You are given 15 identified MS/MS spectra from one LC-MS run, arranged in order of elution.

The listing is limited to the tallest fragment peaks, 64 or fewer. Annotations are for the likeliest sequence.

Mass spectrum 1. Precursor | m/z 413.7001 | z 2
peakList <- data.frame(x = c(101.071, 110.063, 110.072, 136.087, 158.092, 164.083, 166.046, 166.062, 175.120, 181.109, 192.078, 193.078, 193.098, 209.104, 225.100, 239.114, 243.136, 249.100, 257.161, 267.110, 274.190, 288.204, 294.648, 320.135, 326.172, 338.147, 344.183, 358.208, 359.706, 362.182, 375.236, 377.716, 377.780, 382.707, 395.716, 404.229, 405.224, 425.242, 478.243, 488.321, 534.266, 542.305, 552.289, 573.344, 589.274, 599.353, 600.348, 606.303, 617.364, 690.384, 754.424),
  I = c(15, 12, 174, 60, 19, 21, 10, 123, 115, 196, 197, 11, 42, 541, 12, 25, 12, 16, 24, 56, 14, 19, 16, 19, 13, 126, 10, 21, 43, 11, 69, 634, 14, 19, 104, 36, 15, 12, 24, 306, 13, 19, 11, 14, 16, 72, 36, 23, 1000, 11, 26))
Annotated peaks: 175.120 (y1 +R), 478.243 (y4 +GVM(+15.99)), 606.303 (y5 +Q), 158.092 (y1-NH3), 542.305 (y5-CH4SO), 589.274 (y5-NH3), 193.098 (a2), 101.071 (imm Q)
Top candidate: GYQGVM(+15.99)R (probable)
Calculated mass: 825.3803 Da; Order not shown by the fragments: G1-Y2, G4-M6

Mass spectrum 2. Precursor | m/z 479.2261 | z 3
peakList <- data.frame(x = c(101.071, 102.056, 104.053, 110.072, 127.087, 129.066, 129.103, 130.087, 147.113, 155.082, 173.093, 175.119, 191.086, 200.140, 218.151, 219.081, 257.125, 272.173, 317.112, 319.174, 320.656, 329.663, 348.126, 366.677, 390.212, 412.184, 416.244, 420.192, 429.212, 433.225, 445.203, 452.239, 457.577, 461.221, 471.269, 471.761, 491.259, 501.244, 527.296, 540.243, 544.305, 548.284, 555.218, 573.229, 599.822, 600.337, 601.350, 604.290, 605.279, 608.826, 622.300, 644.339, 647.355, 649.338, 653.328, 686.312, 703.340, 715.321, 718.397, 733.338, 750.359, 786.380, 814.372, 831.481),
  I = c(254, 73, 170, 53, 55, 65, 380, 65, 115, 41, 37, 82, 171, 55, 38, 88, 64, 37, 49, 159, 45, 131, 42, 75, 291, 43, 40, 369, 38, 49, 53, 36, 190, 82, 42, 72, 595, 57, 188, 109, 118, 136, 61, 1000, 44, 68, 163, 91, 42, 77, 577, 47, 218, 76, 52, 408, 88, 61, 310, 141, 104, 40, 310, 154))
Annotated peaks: 175.119 (y1 +R), 319.174 (y3 +SG), 390.212 (y4 +A), 491.259 (y5 +T), 622.300 (y6 +M), 750.359 (y7 +Q), 573.229 (b5), 686.312 (b6 +I), 814.372 (b7 +Q), 604.290 (y6-H2O), 605.279 (y6-NH3), 733.338 (y7-NH3), 366.677 (y7-H2O(2+)), 555.218 (b5-H2O), 102.056 (a1), 786.380 (a7), 155.082 (int. TA-H2O), 173.093 (int. TA), 101.071 (imm Q), 104.053 (imm M)
Top candidate: ERGDDIQMTASGR (secure)
Calculated mass: 1434.6521 Da; Order not shown by the fragments: E1-D5, S11-G12

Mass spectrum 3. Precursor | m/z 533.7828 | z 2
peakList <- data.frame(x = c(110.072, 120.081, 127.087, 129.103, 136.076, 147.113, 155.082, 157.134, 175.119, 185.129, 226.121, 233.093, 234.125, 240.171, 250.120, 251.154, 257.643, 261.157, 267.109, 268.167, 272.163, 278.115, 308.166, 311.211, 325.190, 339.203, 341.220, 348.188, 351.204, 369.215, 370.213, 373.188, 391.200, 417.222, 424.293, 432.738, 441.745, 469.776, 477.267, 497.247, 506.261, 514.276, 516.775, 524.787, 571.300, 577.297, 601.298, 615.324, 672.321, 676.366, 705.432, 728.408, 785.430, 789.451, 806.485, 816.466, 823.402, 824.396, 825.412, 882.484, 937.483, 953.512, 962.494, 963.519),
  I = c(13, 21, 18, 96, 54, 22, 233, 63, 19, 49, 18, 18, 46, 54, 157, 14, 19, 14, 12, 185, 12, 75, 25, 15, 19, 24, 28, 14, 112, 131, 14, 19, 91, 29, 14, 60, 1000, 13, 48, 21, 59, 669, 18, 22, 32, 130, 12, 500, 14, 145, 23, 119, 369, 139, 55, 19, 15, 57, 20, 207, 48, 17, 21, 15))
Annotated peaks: 147.113 (y1 +K), 261.157 (y2 +N), 348.188 (y3 +S), 506.261 (y5 +GT), 577.297 (y6 +A), 676.366 (y7 +V), 789.451 (y8 +L), 278.115 (b2 +NY), 391.200 (b3 +L), 129.103 (y1-H2O), 373.188 (b3-H2O), 601.298 (b6-NH3), 250.120 (a2), 136.076 (imm Y)
Top candidate: NYLVAGTSNK (secure)
Calculated mass: 1065.5455 Da; Order not shown by the fragments: N1-Y2, G6-T7
Apparently also in the isolation window: LAPGITPGNAR (2+), giving 175.119 (y1), 185.129 (b2), 339.203 (b4), 417.222 (y4), 514.276 (y5), 615.324 (y6), 728.408 (y7), 785.430 (y8), 882.484 (y9)

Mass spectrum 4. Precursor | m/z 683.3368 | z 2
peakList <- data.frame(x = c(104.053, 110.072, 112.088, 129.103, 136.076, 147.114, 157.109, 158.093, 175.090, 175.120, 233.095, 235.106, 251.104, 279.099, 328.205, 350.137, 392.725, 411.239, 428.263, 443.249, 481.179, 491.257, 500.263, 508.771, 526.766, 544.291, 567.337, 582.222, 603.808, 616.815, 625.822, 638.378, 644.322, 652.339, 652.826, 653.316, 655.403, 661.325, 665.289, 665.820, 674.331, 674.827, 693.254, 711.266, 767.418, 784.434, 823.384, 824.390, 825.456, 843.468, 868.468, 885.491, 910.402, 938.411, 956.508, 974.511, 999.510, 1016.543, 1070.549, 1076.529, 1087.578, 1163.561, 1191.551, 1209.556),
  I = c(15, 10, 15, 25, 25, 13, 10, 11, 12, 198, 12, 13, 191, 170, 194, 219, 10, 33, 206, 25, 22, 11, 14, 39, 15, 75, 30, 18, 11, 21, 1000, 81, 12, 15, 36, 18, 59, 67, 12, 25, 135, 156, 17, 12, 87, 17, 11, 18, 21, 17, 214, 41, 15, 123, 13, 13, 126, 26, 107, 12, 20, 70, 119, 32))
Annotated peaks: 175.120 (y1 +R), 428.263 (y4 +PGV), 655.403 (y6 +AR), 328.205 (y6(2+)), 784.434 (y7 +E), 392.725 (y7(2+)), 885.491 (y8 +T), 443.249 (y8(2+)), 1016.543 (y9 +M), 508.771 (y9(2+)), 1087.578 (y10 +A), 544.291 (y10(2+)), 625.822 (y11(2+) +Y), 279.099 (b2 +DY), 350.137 (b3 +A), 481.179 (b4 +M), 582.222 (b5 +T), 711.266 (b6 +E), 938.411 (b8 +AR), 1191.551 (b11 +PGV), 157.109 (y1-H2O), 158.093 (y1-NH3), 411.239 (y4-NH3), 567.337 (y5-NH3), 638.378 (y6-NH3), 767.418 (y7-NH3), 868.468 (y8-NH3), 999.510 (y9-NH3), 500.263 (y9-NH3(2+)), 1070.549 (y10-NH3), 616.815 (y11-H2O(2+)), 693.254 (b6-H2O), 251.104 (a2), 1163.561 (a11), 674.331 (prec-H2O(2+)), 674.827 (prec-NH3(2+)), 233.095 (int. MT), 104.053 (imm M), 112.088 (imm R-NH3), 136.076 (imm Y)
Top candidate: DYAMTEARPGVR (secure)
Calculated mass: 1364.6507 Da; Order not shown by the fragments: A7-R8, P9-V11

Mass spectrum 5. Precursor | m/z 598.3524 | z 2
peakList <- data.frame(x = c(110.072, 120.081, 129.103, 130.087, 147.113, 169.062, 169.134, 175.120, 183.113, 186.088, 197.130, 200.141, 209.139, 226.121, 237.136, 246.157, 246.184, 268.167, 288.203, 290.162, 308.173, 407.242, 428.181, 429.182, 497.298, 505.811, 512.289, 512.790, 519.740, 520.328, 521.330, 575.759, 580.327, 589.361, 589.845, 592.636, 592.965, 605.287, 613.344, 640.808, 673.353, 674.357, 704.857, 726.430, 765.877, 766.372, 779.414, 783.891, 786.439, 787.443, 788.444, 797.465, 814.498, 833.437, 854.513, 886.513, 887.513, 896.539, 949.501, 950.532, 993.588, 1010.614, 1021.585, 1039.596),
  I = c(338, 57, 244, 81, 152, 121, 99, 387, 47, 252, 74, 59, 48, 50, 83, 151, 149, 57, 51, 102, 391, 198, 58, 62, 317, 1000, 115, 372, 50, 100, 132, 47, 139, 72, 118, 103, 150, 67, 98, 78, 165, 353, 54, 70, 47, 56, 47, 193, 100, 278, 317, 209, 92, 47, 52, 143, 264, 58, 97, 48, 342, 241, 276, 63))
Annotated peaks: 175.120 (y1 +R), 814.498 (y7), 1010.614 (y9 +PV), 505.811 (y9(2+)), 186.088 (b2 +GQ), 1021.585 (b10), 613.344 (y5-NH3), 726.430 (y6-NH3), 797.465 (y7-NH3), 896.539 (y8-NH3), 993.588 (y9-NH3), 497.298 (y9-NH3(2+)), 169.062 (b2-NH3), 268.167 (int. PVA)
Top candidate: GQPVAIGRLER (probable)
Calculated mass: 1194.6833 Da; Order not shown by the fragments: G1-Q2, P3-V4, A5-E10
Apparently also in the isolation window: GLHVLPQSDVK (2+), giving 147.113 (y1), 246.184 (y2), 308.173 (b3), 407.242 (b4), 520.328 (b5), 673.353 (y6), 786.439 (y7)

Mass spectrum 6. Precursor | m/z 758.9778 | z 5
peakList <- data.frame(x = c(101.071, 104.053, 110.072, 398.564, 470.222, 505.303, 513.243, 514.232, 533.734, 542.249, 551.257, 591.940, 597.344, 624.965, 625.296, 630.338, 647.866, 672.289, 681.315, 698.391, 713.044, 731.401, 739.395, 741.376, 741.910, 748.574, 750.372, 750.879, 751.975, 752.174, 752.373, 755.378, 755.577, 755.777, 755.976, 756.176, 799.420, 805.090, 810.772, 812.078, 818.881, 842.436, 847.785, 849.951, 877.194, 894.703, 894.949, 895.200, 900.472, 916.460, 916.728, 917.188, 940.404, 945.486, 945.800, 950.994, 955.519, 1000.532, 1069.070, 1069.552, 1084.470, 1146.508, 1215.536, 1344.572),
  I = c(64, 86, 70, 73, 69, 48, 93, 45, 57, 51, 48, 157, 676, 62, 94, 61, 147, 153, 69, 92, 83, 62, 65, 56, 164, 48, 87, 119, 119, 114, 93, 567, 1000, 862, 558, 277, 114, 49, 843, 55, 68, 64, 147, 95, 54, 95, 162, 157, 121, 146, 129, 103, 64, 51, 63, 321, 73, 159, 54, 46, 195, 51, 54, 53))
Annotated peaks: 505.303 (y9(2+)), 597.344 (y11(2+) +PS), 398.564 (y11(3+)), 647.866 (y12(2+) +T), 698.391 (y13(2+) +T), 741.910 (y14(2+) +S), 799.420 (y15(2+) +D), 849.951 (y16(2+) +T), 900.472 (y17(2+) +T), 950.994 (y18(2+) +T), 1000.532 (y19(2+) +V), 1069.070 (y20(2+) +H), 713.044 (y20(3+)), 810.772 (y23(3+) +PPV), 916.460 (y26(3+) +GME), 945.486 (y27(3+) +S), 755.378 (b8), 551.257 (b12(2+)), 513.243 (b5-NH3), 940.404 (b10-NH3), 470.222 (b10-H2O(2+)), 514.232 (b11-NH3(2+)), 1084.470 (b12-NH3), 542.249 (b12-H2O(2+)), 1215.536 (b13-NH3), 1344.572 (b14-NH3), 672.289 (b14-H2O(2+)), 818.881 (b17-H2O(2+)), 1146.508 (b23-NH3(2+)), 101.071 (a1), 755.577 (prec-NH3(5+)), 104.053 (imm M), 110.072 (imm H), 755.777 (prec-NH3(5+)+i), 755.976 (prec-NH3(5+)+2i), 756.176 (prec-NH3(5+)+3i)
Top candidate: QSASRPAGSDSGMEPPVHVTTTDSTTPSPQSARPVVR (probable)
Calculated mass: 3789.8340 Da; Order not shown by the fragments: Q1-G8, S9-D10, M13-E14, P15-V17, P27-S28, P29-R37

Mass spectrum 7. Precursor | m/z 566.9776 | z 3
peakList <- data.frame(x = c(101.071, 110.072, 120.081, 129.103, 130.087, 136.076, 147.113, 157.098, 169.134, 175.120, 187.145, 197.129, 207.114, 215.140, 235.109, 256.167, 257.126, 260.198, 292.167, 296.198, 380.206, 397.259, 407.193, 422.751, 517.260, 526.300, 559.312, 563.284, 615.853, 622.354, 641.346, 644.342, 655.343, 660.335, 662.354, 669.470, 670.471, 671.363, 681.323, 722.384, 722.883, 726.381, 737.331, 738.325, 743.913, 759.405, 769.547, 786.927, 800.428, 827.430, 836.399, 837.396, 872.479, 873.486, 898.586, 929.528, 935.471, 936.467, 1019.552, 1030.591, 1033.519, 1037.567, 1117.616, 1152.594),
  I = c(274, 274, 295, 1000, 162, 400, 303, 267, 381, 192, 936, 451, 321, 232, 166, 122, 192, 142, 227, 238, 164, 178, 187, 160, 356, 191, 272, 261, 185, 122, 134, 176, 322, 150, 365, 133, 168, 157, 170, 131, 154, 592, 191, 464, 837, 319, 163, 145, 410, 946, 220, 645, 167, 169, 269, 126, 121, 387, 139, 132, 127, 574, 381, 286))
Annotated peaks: 147.113 (y1 +K), 260.198 (y2 +L), 397.259 (y3 +H), 526.300 (y4 +E), 655.343 (y5 +E), 726.381 (y6 +A), 827.430 (y7 +T), 1037.567 (y9 +PL), 1152.594 (y10 +D), 722.384 (y12(2+) +YK), 800.428 (y14(2+) +GV), 157.098 (b2 +VG), 256.167 (b3 +V), 662.354 (b6 +YKD), 759.405 (b7 +P), 380.206 (b7(2+)), 130.087 (y1-NH3), 1019.552 (y9-H2O), 644.342 (b6-H2O), 129.103 (a2), 187.145 (int. LT-CO), 197.129 (int. LT-H2O), 215.140 (int. LT), 292.167 (int. YK), 407.193 (int. YKD), 110.072 (imm H), 136.076 (imm Y), 722.883 (y12(2+)+i)
Top candidate: VGVYKDPLTAEEHLK (secure)
Calculated mass: 1697.8988 Da; Order not shown by the fragments: Y4-K5

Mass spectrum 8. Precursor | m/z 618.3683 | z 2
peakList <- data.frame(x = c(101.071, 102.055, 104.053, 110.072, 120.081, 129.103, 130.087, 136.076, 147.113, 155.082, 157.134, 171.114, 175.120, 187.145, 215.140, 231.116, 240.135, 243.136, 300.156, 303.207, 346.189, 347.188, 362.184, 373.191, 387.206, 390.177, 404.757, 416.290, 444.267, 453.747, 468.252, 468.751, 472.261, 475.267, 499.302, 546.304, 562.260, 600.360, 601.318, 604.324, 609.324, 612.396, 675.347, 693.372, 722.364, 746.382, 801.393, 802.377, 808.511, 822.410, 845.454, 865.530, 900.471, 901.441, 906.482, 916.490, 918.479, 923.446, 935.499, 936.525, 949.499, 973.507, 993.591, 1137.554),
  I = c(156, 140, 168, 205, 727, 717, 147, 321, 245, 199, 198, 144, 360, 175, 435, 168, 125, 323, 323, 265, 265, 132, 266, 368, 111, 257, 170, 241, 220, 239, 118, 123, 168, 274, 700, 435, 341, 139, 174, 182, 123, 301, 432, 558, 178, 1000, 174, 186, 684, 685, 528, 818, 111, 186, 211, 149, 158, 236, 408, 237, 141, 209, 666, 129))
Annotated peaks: 175.120 (y1 +R), 499.302 (y4 +PQV), 808.511 (y7 +PVL), 404.757 (y7(2+)), 865.530 (y8 +G), 993.591 (y10 +GA), 243.136 (b2 +LE), 300.156 (b3 +G), 215.140 (a2), 101.071 (imm Q), 102.055 (imm E)
Top candidate: LEGAGPVLPQVR (probable)
Calculated mass: 1234.7034 Da; Order not shown by the fragments: L1-E2, P6-L8, P9-V11
Apparently also in the isolation window: QKQYEAAVLEFAGDRK (3+), giving 147.113 (y1), 475.267 (y4), 546.304 (y5), 693.372 (y6), 822.410 (y7), 918.479 (b8), 935.499 (y8)

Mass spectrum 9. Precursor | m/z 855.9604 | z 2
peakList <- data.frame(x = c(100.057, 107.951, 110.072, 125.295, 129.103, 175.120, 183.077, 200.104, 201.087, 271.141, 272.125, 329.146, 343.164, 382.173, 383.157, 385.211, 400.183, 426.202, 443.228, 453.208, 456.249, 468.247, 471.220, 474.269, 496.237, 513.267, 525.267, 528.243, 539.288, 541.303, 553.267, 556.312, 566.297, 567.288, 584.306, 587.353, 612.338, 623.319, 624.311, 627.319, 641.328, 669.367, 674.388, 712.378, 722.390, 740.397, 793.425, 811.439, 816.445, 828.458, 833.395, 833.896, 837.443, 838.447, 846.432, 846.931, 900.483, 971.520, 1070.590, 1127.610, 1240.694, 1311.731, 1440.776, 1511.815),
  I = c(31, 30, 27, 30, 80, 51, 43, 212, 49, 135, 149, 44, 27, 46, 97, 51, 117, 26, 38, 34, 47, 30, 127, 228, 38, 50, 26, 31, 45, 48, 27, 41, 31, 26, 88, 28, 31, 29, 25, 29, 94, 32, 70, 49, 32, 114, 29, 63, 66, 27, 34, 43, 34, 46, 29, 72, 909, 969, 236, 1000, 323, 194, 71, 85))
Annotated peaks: 175.120 (y1 +R), 474.269 (y4 +PTT), 587.353 (y5 +L), 674.388 (y6 +S), 900.483 (y8 +PE), 971.520 (y9 +A), 1070.590 (y10 +V), 1127.610 (y11 +G), 1240.694 (y12 +L), 1311.731 (y13 +A), 1440.776 (y14 +E), 1511.815 (y15 +A), 200.104 (b2 +AQ), 271.141 (b3 +A), 400.183 (b4 +E), 471.220 (b5 +A), 584.306 (b6 +L), 641.328 (b7 +G), 740.397 (b8 +V), 811.439 (b9 +A), 612.338 (y12-NH3(2+)), 712.378 (y14-NH3(2+)), 183.077 (b2-NH3), 382.173 (b4-H2O), 383.157 (b4-NH3), 453.208 (b5-H2O), 566.297 (b6-H2O), 623.319 (b7-H2O), 722.390 (b8-H2O), 793.425 (b9-H2O), 443.228 (a5), 556.312 (a6), 201.087 (int. AE), 272.125 (int. AEA), 329.146 (int. QAE), 385.211 (int. AEAL)
Top candidate: AQAEALGVAPESLPTTR (secure)
Calculated mass: 1709.8948 Da; Order not shown by the fragments: A1-Q2, P10-E11, P14-T16

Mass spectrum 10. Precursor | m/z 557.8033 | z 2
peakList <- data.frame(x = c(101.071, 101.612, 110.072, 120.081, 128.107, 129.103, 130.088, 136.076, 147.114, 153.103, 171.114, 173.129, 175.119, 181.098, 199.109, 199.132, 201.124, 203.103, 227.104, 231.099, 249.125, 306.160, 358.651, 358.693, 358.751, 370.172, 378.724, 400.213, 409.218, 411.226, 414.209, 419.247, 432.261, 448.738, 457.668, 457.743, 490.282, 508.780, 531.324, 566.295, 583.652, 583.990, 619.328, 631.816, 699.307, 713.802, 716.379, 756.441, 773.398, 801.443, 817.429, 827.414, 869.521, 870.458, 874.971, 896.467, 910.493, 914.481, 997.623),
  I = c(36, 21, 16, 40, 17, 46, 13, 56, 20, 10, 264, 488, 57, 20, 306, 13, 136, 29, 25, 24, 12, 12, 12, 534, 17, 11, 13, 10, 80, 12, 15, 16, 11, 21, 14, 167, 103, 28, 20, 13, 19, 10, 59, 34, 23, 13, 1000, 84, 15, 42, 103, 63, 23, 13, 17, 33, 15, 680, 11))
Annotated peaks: 175.119 (y1 +R), 306.160 (y2 +M), 419.247 (y3 +L), 490.282 (y4 +A), 619.328 (y5 +E), 716.379 (y6 +P), 358.693 (y6(2+)), 817.429 (y7 +T), 409.218 (y7(2+)), 914.481 (y8 +P), 457.743 (y8(2+)), 201.124 (b2 +TV), 400.213 (y7-H2O(2+)), 896.467 (y8-H2O), 448.738 (y8-H2O(2+)), 173.129 (a2), 171.114 (int. PT-CO), 181.098 (int. PT-H2O), 199.109 (int. PT), 227.104 (int. PE), 411.226 (int. PEAL)
Top candidate: TVPTPEALMR (secure)
Calculated mass: 1113.5852 Da; Order not shown by the fragments: T1-V2

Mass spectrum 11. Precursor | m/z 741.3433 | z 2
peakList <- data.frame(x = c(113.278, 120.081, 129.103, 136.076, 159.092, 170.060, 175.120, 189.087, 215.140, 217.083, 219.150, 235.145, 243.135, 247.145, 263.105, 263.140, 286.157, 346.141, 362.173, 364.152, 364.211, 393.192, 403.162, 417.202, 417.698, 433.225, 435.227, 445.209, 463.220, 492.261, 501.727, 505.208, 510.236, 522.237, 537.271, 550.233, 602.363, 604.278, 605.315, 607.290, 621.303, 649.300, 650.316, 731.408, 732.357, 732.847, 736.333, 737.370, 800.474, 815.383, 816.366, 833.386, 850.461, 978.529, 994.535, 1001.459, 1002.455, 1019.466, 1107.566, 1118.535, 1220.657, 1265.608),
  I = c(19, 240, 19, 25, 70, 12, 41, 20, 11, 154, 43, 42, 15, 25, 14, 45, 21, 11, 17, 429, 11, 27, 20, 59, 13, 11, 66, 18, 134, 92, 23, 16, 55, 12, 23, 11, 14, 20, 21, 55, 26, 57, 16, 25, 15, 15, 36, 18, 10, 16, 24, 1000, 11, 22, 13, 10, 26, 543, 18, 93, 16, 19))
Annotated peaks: 175.120 (y1 +R), 393.192 (y3 +SM), 492.261 (y4 +V), 607.290 (y5 +D), 736.333 (y6 +E), 833.386 (y7 +P), 1019.466 (y8 +W), 510.236 (y8(2+)), 1118.535 (y9 +V), 1265.608 (y10 +F), 217.083 (b2 +TD), 364.152 (b3 +F), 463.220 (b4 +V), 649.300 (b5 +W), 816.366 (y7-NH3), 1001.459 (y8-H2O), 501.727 (y8-NH3(2+)), 346.141 (b3-H2O), 445.209 (b4-H2O), 189.087 (a2), 435.227 (a4), 621.303 (a5), 219.150 (int. FV-CO), 247.145 (int. FV), 263.105 (int. DF), 286.157 (int. VW), 362.173 (int. DFV), 433.225 (int. FVW), 120.081 (imm F), 159.092 (imm W)
Top candidate: TDFVWPEDVSMR (secure)
Calculated mass: 1480.6657 Da; Order not shown by the fragments: T1-D2, S10-M11
Apparently also in the isolation window: YVIEGALSIKDQF (2+), giving 263.140 (b2), 537.271 (y4), 978.529 (y9), 1107.566 (y10), 1220.657 (y11)

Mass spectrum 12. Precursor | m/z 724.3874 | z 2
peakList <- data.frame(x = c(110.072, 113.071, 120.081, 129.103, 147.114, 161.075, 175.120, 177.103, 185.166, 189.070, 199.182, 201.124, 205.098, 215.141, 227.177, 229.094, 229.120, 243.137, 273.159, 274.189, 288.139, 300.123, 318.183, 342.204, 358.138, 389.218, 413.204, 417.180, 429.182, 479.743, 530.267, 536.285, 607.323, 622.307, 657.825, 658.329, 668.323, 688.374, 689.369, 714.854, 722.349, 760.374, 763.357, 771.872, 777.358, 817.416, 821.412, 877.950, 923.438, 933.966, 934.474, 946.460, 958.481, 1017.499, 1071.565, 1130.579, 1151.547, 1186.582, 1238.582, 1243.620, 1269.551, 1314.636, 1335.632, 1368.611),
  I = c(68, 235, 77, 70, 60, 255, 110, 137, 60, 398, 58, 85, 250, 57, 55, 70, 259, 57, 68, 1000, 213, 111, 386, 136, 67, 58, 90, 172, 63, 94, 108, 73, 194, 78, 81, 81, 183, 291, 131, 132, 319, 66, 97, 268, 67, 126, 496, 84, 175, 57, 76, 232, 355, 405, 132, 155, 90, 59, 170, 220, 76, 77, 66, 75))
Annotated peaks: 147.114 (y1 +K), 688.374 (y6), 817.416 (y7 +E), 946.460 (y8 +E), 1017.499 (y9 +A), 1130.579 (y10 +L), 205.098 (b2 +GF), 318.183 (b3 +L), 129.103 (y1-H2O), 177.103 (a2), 429.182 (int. PEMA), 120.081 (imm F)
Top candidate: GFLLAEEPEMAIK (secure)
Calculated mass: 1446.7429 Da; Order not shown by the fragments: G1-F2, P8-I12
Apparently also in the isolation window: IPSDIYATYMFK (2+), giving 413.204 (b4), 760.374 (y6), 923.438 (y7), 1151.547 (y9), 1238.582 (y10), 1335.632 (y11)

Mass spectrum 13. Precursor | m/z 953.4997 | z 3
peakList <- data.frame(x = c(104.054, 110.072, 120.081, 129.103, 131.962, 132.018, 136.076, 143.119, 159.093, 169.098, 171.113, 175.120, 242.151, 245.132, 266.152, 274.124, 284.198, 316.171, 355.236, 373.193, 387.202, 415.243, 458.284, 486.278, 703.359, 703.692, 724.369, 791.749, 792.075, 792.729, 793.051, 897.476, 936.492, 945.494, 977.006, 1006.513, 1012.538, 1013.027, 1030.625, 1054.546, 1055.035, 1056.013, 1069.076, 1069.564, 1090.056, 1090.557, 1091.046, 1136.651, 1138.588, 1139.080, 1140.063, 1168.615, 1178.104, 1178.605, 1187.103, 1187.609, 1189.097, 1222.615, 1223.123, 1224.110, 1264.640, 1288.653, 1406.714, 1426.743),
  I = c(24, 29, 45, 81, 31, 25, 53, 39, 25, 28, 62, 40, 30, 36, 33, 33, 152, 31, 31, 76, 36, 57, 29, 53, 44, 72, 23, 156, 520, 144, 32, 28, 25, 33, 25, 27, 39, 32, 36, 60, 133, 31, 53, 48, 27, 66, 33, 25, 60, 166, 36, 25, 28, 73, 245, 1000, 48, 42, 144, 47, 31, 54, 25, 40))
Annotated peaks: 175.120 (y1 +R), 1136.651 (y9), 1054.546 (y18(2+)), 1090.056 (y19(2+) +A), 1138.588 (y20(2+) +P), 1187.103 (y21(2+) +P), 1222.615 (y22(2+) +A), 171.113 (b2 +AV), 284.198 (b3 +I), 415.243 (b4 +M), 486.278 (b5 +A), 1178.104 (y21-H2O(2+)), 1178.605 (y21-NH3(2+)), 143.119 (a2), 458.284 (a5), 266.152 (int. APP), 316.171 (int. IMA), 104.054 (imm M), 120.081 (imm F), 136.076 (imm Y), 1090.557 (y19(2+)+i)
Top candidate: AVIMAPPAPPMSSEDLDRLYALPFTR (probable)
Calculated mass: 2857.4507 Da; Order not shown by the fragments: A1-V2, P9-D17, R18-T25

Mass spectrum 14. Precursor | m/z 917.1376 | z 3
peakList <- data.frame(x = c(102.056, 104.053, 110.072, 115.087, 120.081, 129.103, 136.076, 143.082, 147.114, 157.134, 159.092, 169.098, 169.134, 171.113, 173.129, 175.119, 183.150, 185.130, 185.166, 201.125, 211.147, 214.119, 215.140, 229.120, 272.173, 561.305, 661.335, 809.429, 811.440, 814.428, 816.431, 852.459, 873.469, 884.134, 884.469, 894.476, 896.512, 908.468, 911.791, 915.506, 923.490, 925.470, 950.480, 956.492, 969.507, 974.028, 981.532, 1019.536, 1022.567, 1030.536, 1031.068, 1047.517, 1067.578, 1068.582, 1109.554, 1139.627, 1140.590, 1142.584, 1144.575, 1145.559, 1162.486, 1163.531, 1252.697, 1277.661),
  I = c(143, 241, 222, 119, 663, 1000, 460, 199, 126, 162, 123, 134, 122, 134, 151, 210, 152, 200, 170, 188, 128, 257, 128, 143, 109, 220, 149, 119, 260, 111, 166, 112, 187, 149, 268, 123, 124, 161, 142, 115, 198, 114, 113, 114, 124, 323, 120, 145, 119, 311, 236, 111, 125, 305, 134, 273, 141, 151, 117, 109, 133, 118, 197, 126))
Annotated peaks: 147.114 (y1 +K), 561.305 (y5), 811.440 (y7 +HI), 981.532 (y9 +GI), 1068.582 (y10 +S), 1139.627 (y11 +A), 1252.697 (y12 +L), 816.431 (y15(2+) +DTY), 923.490 (y17(2+) +TL), 974.028 (y18(2+) +T), 1030.536 (y19(2+) +L), 129.103 (y1-H2O), 102.056 (imm E), 104.053 (imm M), 110.072 (imm H), 136.076 (imm Y)
Top candidate: MSDENLLTTLDTYLASGIHIGTQQK (probable)
Calculated mass: 2748.3640 Da; Order not shown by the fragments: M1-L6, T9-L10, D11-Y13, G17-I18, H19-I20, G21-Q24

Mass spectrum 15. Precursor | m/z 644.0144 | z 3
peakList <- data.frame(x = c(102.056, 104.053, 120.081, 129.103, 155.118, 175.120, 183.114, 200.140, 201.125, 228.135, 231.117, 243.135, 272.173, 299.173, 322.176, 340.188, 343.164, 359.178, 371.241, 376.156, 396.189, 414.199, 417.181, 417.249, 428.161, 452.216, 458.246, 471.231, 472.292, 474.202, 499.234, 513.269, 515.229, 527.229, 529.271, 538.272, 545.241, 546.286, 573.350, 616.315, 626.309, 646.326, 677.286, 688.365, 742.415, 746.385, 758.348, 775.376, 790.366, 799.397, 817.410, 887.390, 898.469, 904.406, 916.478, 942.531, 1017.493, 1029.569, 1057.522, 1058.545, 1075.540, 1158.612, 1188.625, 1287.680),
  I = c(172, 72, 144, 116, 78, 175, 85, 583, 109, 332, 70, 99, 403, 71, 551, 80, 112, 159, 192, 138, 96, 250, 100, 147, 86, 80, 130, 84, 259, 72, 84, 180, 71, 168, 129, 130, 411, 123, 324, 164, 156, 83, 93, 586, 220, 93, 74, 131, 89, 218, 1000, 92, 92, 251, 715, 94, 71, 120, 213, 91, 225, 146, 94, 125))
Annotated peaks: 175.120 (y1 +R), 417.249 (y3 +LE), 546.286 (y4 +E), 322.176 (y5(2+) +P), 742.415 (y6 +V), 942.531 (y8 +SL), 376.156 (b3 +M(+15.99)DL), 746.385 (b6 +LKE), 1075.540 (b9 +LES), 538.272 (b9(2+)), 1188.625 (b10 +L), 471.231 (b4-H2O), 1057.522 (b9-H2O), 340.188 (int. PEL), 102.056 (imm E), 104.053 (imm M)
Top candidate: M(+15.99)DLLKELESLVPELER (secure)
Calculated mass: 1929.0129 Da; Order not shown by the fragments: M1-L3, L4-E6, L7-E8, L14-E15
Apparently also in the isolation window: NISSMLEEIVEDTTVPR (3+), giving 228.135 (b2), 272.173 (y2), 371.241 (y3), 472.292 (y4), 646.326 (b6), 688.365 (y6), 817.410 (y7), 916.478 (y8), 1017.493 (b9), 1029.569 (y9), 1158.612 (y10)

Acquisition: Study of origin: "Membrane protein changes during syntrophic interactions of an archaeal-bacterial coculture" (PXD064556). Organisms in this study: Nitratidesulfovibrio vulgaris str. Hildenborough and Methanococcus maripaludis S2. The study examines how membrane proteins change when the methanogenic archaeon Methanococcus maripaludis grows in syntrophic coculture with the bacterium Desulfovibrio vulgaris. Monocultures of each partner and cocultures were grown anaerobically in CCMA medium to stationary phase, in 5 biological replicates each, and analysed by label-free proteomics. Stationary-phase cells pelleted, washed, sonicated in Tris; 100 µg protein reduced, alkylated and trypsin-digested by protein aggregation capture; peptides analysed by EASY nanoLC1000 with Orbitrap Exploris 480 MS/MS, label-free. Experimental condition: material: whole cells; medium: CCMA medium, anaerobic, 37 °C; time: stationary phase. The proteins underwent trypsin digestion. Fragment spectra were generated by HCD and measured on Orbitrap Exploris 480.